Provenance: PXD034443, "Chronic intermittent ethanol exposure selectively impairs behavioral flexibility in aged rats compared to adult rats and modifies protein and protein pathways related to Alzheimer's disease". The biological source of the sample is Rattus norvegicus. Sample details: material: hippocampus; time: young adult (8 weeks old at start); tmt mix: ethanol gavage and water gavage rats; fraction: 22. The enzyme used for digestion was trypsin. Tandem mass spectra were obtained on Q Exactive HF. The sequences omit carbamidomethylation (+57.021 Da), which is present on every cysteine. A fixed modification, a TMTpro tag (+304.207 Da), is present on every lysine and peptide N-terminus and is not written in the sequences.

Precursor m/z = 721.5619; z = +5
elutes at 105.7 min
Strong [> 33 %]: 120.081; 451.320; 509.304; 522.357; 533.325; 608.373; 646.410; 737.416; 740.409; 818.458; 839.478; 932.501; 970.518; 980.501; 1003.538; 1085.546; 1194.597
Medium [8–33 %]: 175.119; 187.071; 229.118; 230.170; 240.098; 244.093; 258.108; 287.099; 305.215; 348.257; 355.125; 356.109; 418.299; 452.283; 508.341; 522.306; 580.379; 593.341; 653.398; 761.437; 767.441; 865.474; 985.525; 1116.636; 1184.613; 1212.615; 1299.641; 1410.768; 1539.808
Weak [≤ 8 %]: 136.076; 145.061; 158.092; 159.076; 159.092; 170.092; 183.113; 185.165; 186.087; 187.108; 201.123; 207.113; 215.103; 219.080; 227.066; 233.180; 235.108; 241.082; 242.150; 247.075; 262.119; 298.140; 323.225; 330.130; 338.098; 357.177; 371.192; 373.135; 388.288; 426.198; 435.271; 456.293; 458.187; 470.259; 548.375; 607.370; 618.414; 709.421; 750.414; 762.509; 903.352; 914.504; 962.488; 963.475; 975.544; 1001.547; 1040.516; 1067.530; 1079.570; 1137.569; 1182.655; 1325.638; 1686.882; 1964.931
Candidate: LDLN(deam)GNALGEEGCEQLQEVLDSFNMAK [high, 99%]
Modifications: deamidation on N4 | Formula: C141[13C]14H249N35[15N]4O54S2 | Calculated mass: 3602.7730 Da | Precursor mass error: +0.0 ppm | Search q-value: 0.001 | Source protein: Ran GTPase-activating protein 1 (Rangap1, A0A0G2K5R3) | Position in protein: 374-400 | Protein's organism: Rattus norvegicus | Order not fixed by the main ion series: L8-D21
What each peak is:
imm(F): 120.081
int. ALG: 242.150
int. N(deam)GN: 287.099
tag ion: 305.215
int. QEV: 357.177
int. EQL: 371.192
int. GEEG: 373.135
b(1): 418.299
y(1): 451.320
int. LQEV: 470.259
y(2): 522.357
b(2): 533.325
a(3): 618.414
b(3): 646.410
y(3): 653.398
y(4)-NH3: 750.414
b(4): 761.437
y(4): 767.441
b(5): 818.458
y(5): 914.504
b(6): 932.501
a(7): 975.544
b(7)-H2O: 985.525
y(6): 1001.547
b(7): 1003.538
y(8)-NH3: 1212.615